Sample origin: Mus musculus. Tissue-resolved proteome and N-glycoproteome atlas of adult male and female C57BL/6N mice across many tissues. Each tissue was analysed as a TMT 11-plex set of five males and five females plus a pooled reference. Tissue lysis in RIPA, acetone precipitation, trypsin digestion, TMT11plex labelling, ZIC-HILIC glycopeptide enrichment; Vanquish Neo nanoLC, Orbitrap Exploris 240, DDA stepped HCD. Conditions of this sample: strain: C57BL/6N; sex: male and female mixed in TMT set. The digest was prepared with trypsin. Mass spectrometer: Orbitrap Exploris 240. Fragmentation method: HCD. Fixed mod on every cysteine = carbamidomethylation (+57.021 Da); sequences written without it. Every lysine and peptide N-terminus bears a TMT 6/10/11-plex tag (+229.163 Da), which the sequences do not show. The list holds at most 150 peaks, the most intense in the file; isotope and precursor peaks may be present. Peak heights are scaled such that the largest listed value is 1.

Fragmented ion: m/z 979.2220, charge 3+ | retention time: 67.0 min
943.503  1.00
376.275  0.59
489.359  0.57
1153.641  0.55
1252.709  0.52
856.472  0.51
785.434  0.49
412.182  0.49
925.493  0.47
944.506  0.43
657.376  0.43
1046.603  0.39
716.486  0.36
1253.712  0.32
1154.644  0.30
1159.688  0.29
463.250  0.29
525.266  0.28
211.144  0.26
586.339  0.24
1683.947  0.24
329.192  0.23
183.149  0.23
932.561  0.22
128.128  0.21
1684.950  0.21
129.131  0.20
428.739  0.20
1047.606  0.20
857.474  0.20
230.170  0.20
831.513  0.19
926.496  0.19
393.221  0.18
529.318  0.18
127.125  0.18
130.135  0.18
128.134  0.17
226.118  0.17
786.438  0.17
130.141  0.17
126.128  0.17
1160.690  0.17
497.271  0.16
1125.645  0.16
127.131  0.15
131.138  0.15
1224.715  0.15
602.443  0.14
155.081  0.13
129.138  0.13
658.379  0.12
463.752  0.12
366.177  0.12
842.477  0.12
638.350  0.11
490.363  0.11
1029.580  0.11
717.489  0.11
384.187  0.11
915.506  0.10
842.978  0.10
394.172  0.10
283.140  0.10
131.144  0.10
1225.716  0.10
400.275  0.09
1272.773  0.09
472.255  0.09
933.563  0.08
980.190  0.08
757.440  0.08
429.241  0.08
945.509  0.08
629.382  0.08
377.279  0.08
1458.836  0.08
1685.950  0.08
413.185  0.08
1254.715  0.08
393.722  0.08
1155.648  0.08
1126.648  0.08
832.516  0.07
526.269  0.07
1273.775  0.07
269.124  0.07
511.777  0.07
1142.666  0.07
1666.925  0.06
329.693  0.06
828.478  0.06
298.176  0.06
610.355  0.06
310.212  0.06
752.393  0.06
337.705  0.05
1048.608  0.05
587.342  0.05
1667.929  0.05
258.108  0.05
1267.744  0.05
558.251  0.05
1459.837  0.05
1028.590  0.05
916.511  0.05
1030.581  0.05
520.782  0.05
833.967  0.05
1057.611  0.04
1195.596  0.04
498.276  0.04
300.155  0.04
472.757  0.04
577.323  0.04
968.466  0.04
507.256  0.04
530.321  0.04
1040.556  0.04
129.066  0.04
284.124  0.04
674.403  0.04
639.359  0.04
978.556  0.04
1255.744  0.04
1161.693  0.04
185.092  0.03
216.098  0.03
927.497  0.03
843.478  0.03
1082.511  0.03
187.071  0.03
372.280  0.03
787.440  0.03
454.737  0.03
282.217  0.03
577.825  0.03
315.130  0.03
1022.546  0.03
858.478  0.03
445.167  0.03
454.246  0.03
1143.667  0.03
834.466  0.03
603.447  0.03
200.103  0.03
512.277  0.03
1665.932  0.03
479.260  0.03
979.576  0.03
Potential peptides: {"GIEGAQASPLVPGAGEIINTDNIIK": "almost certain, 99%"}
Modifications: only the fixed ones; Theoretical neutral mass: 2934.6432 Da; Matched intensity: 85%; From protein: ATP-binding cassette sub-family D member 3 (Abcd3, P55096); Order taken from the database: G1-I2, P12-A14, G15-E16
Fragment annotation: b8 = 943.503; y1 = 376.275; y2 = 489.359; b10 = 1153.641; b11 = 1252.709; b7 = 856.472; b6 = 785.434; int PGAGE = 412.182; b8-H2O = 925.493; b8 M+1 = 944.506; b5 = 657.376; y7 = 1046.603; y4 = 716.486; b11 M+1 = 1253.712; b10 M+1 = 1154.644; y8 = 1159.688; int PGAGEI = 525.266; int PL = 211.144; b4 = 586.339; y14 = 1683.947; int PL-CO = 183.149; y6 = 932.561; reporter = 128.128; y14 M+1 = 1684.950; reporter = 129.131; y7 M+1 = 1047.606; b7 M+1 = 857.474; cleaved tag = 230.170; y5 = 831.513; b8-H2O M+1 = 926.496; b3 = 529.318; reporter = 127.125; reporter = 130.135; reporter = 128.134; int PGA = 226.118; b6 M+1 = 786.438; reporter = 130.141; reporter = 126.128; y8 M+1 = 1160.690; a10 = 1125.645; reporter = 127.131; reporter = 131.138; a11 = 1224.715; y3 = 602.443; int PG = 155.081; reporter = 129.138; b5 M+1 = 658.379; y14++ = 842.477; y2 M+1 = 490.363; y7-NH3 = 1029.580; y4 M+1 = 717.489; int QASP = 384.187; a8 = 915.506; y14++ M+1 = 842.978; int PGAG = 283.140; reporter = 131.144; a11 M+1 = 1225.716; b2 = 400.275; y9 = 1272.773; y6 M+1 = 933.563; a6 = 757.440; b8 M+2 = 945.509; a5 = 629.382; y1 M+1 = 377.279; y11 = 1458.836; y14 M+2 = 1685.950; int PGAGE M+1 = 413.185; b11 M+2 = 1254.715; b10 M+2 = 1155.648; a10 M+1 = 1126.648; y5 M+1 = 832.516; int PGAGEI M+1 = 526.269; y9 M+1 = 1273.775; y8-NH3 = 1142.666; y14-NH3 = 1666.925; a7 = 828.478; int SPL = 298.176; int PLV = 310.212; y7 M+2 = 1048.608; b4 M+1 = 587.342; y14-NH3 M+1 = 1667.929; int EGA = 258.108; y11 M+1 = 1459.837; y7-H2O = 1028.590; a8 M+1 = 916.511; y7-NH3 M+1 = 1030.581; y14-NH3++ = 833.967; int IEG = 300.155; b3 M+1 = 530.321; b9 = 1040.556; int GA = 129.066; y9-NH3 = 1255.744; y8 M+2 = 1161.693; int SP = 185.092; int NT = 216.098; b8-H2O M+2 = 927.497; y14++ M+2 = 843.478; int EG = 187.071; a2 = 372.280; b6 M+2 = 787.440; int GAGE = 315.130; b9-H2O = 1022.546; b7 M+2 = 858.478; int NTDN = 445.167; y8-NH3 M+1 = 1143.667; y14-NH3++ M+1 = 834.466; y3 M+1 = 603.447; int AQ = 200.103; y14-H2O = 1665.932